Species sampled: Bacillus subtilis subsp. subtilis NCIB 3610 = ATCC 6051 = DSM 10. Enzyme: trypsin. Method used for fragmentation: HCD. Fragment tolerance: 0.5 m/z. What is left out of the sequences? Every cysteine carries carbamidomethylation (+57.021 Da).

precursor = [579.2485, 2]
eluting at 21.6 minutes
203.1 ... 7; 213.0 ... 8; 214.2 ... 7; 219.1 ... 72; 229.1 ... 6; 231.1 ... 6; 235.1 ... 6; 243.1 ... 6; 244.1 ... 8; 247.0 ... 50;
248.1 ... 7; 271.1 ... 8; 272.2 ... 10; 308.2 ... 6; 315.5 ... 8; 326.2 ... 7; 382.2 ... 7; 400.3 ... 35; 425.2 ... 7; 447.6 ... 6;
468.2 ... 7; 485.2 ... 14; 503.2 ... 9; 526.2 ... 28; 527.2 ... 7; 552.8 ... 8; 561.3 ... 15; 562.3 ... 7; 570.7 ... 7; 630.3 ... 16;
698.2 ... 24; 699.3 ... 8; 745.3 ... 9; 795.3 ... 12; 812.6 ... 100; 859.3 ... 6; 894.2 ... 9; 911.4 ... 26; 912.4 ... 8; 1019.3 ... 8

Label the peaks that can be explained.
219.1	a2
229.1	b2-H2O
244.1	y2-H2O
247.0	b2
425.2	y3
526.2	y4
527.2	y4 iso1
698.2	y6
699.3	y6 iso1
795.3	y7-NH3
911.4	y8
912.4	y8 iso1

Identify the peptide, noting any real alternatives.
DMVNGDTYSR
How sure: 0.99
Also possible: -

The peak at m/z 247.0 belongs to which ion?
The peak at m/z 247.0 comes from b2, that is, the first 2 residues (DM), charge 1+.

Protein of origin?
Toxin YeeF (yeeF, O31506), residues 349 to 358.

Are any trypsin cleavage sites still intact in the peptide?
Missed sites: 0.